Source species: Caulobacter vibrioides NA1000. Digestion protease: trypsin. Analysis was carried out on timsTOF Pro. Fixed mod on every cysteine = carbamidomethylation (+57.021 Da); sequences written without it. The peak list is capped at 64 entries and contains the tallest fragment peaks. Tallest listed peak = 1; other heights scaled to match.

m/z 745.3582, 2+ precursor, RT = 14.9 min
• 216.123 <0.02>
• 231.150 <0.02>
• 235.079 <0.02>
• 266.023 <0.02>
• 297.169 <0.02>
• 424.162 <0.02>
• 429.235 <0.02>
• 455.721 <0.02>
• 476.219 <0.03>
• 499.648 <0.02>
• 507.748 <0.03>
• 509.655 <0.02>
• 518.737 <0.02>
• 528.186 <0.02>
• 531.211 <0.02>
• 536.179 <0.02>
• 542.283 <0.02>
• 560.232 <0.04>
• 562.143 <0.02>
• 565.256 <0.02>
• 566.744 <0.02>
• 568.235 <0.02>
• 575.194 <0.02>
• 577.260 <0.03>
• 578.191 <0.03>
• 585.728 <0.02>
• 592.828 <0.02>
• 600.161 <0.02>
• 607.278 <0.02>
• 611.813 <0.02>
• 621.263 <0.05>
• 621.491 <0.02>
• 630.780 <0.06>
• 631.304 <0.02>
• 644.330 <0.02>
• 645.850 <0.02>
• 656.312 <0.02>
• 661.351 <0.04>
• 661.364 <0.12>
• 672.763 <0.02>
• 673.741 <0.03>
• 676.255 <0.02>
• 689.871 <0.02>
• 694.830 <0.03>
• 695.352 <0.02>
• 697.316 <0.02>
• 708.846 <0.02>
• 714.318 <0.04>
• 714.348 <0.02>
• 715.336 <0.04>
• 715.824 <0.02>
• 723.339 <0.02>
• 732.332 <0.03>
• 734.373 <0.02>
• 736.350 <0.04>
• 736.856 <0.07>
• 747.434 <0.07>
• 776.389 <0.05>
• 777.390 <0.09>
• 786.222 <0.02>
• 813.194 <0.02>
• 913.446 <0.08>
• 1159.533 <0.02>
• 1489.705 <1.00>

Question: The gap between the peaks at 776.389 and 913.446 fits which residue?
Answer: Peak-to-peak difference 137.057; matches histidine (H), residue mass 137.059.

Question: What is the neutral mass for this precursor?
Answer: From (m/z − 1.00728) × 2 we get 1488.702 Da.

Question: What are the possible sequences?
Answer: TKDMTHN(deam)AISNTR (confidence 98%)

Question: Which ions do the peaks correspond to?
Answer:
1489.705 prec
661.364 y6
913.446 y8
736.856 prec-NH3++
630.780 y11++
776.389 y7
560.232 b5-NH3
714.318 b6
736.350 prec-H2O++
507.748 y9++
694.830 y12++
476.219 b4
577.260 b5
644.330 y6-NH3

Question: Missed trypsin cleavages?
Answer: Yes; the enzyme missed 1, after K2.

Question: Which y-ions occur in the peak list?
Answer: y6, y7, y8, y9, y11 and y12.

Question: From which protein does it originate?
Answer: TonB-dependent outer membrane receptor (CCNA_01034, A0A0H3C8G9), residues 568 to 580.